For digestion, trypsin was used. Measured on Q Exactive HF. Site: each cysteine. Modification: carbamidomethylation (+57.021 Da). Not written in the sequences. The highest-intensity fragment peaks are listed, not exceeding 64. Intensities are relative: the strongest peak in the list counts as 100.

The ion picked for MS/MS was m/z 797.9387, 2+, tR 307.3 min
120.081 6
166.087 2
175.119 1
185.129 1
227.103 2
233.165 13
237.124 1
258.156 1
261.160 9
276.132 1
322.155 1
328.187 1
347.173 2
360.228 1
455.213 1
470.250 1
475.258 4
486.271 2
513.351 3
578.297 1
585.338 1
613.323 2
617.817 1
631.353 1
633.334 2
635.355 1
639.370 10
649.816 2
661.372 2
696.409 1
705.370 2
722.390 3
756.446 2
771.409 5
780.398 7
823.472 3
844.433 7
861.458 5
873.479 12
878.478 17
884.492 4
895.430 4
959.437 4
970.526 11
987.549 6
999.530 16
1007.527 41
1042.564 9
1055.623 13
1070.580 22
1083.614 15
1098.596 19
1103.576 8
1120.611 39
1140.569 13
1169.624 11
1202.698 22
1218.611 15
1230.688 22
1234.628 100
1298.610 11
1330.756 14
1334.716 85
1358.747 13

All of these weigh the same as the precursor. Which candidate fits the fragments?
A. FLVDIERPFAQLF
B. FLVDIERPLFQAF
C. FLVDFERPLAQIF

B
Ion types: b and y; matched: 11 for A, 15 for B and 6 for C.

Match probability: 99%
Fragment matches: 120.081 immonium F | 166.087 y1 | 233.165 a2 | 237.124 y2 | 261.160 b2 | 276.132 internal FQ | 328.187 internal LVD | 347.173 y3-H2O | 360.228 b3 | 475.258 b4 | 486.271 internal PLFQ | 705.370 y6-NH3 | 722.390 y6 | 861.458 y7-NH3 | 873.479 b7 | 878.478 y7 | 970.526 b8 | 1007.527 y8 | 1055.623 a9 | 1083.614 b9 | 1103.576 y9-NH3 | 1120.611 y9 | 1202.698 a10 | 1218.611 y10-NH3 | 1230.688 b10 | 1330.756 a11 | 1334.716 y11 | 1358.747 b11